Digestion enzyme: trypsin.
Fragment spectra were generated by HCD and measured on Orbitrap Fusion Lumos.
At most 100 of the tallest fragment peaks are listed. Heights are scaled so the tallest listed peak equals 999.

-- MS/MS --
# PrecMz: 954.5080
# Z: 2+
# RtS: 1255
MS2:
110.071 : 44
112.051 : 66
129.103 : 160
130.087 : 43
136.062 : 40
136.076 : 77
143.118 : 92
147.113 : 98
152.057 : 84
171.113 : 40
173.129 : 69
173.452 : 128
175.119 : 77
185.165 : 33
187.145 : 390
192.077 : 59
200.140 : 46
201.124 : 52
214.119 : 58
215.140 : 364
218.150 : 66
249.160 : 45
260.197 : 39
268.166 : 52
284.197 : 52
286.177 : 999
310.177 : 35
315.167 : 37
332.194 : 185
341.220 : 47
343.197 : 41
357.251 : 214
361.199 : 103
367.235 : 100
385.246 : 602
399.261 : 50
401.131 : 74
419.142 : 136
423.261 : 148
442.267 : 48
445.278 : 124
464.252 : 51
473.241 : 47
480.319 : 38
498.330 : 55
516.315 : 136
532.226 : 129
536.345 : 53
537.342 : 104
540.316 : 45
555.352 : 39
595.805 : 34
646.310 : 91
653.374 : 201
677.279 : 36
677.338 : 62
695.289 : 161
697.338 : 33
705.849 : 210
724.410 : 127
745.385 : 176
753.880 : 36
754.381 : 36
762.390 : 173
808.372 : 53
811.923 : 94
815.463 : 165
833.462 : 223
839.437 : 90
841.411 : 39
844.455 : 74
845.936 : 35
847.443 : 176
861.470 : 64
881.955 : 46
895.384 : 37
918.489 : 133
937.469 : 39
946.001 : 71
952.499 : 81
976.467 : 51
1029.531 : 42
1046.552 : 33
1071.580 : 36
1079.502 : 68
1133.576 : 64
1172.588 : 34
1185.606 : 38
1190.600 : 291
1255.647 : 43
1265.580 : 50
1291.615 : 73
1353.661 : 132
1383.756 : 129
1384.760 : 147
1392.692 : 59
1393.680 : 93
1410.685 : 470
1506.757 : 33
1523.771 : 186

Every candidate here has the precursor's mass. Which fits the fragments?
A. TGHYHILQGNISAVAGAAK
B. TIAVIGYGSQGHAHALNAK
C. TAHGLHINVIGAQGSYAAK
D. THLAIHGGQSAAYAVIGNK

Candidate B. Number of matched b and y ions: 5 for A, 29 for B, 4 for C and 1 for D.

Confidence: 0.99
Marked peaks: {"immonium H": 110.071, "y1-H2O": 129.103, "y1-NH3": 130.087, "immonium Y": 136.076, "int AV-CO": 143.118, "y1": 147.113, "int AV": 171.113, "a2": 187.145, "y2-H2O": 200.140, "y2-NH3": 201.124, "b2": 215.140, "y2": 218.150, "b3-H2O": 268.166, "int IAV": 284.197, "b3": 286.177, "y3-NH3": 315.167, "y3": 332.194, "int AVIG": 341.220, "a4": 357.251, "b4-H2O": 367.235, "b4": 385.246, "y4": 445.278, "b5-H2O": 480.319, "b5": 498.330, "y5": 516.315, "b6-H2O": 537.342, "b6": 555.352, "y12 2+": 595.805, "y6": 653.374, "y13 2+": 677.338, "y14-NH3 2+": 697.338, "y14 2+": 705.849, "y7": 724.410, "y15-NH3 2+": 753.880, "y15-NH3 2+ iso1": 754.381, "y15 2+": 762.390, "y16 2+": 811.923, "b9-H2O": 844.455, "b17 2+": 845.936, "y17 2+": 847.443, "y8": 861.470, "y9": 918.489, "p-NH3 2+": 946.001, "b11-H2O": 1029.531, "y10": 1046.552, "y11": 1133.576, "y12-H2O": 1172.588, "y12": 1190.600, "b13": 1255.647, "y13": 1353.661, "b14": 1392.692, "y14": 1410.685, "y15-NH3": 1506.757, "y15": 1523.771}